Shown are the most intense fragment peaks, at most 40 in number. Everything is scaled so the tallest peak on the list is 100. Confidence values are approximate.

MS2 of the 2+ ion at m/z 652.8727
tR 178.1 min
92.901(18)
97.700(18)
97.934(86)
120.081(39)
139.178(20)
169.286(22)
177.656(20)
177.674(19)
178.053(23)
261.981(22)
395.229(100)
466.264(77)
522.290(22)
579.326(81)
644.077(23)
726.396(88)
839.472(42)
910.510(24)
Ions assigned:
120.081: F immonium
395.229: b4
466.264: b5
579.326: y5
726.396: y6
839.472: y7
910.510: y8
Match: [Gln->pyro-Glu]-QGILALFGFLSR
Probability correct: 90%
Mods: cyclisation to pyroglutamate on the N-terminus; Share of listed intensity explained: 61%; Cleavages seen: 4 of 11; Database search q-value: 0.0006; Species: Nematostella vectensis

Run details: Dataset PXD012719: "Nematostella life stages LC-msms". Species sampled: Nematostella vectensis. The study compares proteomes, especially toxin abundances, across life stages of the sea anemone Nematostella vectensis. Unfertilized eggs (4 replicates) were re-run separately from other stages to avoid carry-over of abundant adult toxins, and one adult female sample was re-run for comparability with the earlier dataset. Protease used: trypsin. Which instrument and fragmentation? Q Exactive and HCD.